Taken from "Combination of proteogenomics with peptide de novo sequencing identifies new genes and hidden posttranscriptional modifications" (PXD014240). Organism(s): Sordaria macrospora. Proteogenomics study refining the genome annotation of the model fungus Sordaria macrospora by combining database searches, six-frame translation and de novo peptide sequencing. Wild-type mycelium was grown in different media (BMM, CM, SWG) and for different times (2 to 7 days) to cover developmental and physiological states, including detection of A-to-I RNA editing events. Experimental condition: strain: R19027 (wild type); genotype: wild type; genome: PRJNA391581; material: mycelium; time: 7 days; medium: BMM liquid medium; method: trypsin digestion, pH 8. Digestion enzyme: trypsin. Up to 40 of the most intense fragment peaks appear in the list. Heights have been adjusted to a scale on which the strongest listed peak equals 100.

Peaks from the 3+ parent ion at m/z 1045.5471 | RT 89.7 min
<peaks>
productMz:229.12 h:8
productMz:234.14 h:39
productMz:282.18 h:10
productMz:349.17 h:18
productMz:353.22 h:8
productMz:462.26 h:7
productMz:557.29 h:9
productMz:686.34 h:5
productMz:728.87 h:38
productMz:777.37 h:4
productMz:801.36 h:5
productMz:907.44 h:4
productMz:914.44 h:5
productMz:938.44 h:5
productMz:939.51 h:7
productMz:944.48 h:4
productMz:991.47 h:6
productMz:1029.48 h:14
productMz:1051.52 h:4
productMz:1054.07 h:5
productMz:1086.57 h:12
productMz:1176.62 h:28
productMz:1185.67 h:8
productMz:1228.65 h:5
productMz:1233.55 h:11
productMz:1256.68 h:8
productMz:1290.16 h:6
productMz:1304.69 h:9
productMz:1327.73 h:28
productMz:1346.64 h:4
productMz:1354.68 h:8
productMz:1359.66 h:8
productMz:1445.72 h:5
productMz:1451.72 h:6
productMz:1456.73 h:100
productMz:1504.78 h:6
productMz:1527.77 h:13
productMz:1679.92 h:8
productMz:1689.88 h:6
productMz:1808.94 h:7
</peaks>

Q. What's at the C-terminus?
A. Lysine, K.

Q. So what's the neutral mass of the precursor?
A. Applying (m/z − 1.00728) × 3 yields 3133.619 Da.

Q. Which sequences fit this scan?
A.
1. DLAKEEDIDGFLVGGASLKPEFVEIIN[Deamidated]SK | 99%

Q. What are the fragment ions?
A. y2 = 234.14; y3 = 349.17; y4 = 462.26; y10 = 1176.62; y11 = 1304.69; y16 = 1689.88; b2 = 229.12; b5 = 557.29; b6 = 686.34; b7 = 801.36; b8 = 914.44; b9 = 1029.48; b11 = 1233.55; b12 = 1346.64; b13 = 1445.72; b18-NH3++ = 907.44

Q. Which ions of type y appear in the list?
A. y2, y3, y4, y10, y11 and y16.